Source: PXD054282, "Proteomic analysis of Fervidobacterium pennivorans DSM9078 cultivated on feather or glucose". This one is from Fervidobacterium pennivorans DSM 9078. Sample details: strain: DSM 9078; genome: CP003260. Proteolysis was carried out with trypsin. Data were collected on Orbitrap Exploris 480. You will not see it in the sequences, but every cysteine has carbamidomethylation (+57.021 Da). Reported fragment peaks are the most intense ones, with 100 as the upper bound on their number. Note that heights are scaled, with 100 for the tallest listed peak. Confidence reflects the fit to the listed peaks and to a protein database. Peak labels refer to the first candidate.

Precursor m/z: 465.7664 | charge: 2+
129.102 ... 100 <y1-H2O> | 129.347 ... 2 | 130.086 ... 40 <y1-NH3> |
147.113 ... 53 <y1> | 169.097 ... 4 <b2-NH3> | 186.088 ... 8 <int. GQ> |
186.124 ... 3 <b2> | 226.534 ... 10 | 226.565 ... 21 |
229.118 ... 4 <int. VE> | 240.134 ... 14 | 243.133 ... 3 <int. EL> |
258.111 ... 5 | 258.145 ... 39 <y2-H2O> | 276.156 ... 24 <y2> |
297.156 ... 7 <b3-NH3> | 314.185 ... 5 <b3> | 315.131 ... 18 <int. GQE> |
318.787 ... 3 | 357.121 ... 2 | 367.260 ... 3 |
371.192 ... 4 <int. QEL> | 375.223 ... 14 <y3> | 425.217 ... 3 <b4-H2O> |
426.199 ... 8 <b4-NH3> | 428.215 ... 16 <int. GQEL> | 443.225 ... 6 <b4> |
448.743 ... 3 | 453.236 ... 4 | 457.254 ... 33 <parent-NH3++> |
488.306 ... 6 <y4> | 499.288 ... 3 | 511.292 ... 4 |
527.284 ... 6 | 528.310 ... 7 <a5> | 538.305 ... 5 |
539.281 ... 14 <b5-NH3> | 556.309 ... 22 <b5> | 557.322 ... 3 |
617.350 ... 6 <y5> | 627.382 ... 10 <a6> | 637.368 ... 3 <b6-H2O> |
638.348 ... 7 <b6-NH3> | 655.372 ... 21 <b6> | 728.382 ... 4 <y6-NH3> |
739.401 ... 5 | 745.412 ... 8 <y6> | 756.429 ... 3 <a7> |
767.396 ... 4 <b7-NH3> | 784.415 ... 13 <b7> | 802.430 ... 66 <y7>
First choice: KGQELVEK [confident, 99%]
Mods: none
Chemical formula: C40H71N11O14
Calculated monoisotopic mass: 929.5182 Da
Error: +0.1 ppm
Protein match: Phosphate-binding protein (Ferpe_1794, H9UEA4)
Location: 259-266
Organism: Fervidobacterium pennivorans
Measured neutral mass: 929.518 Da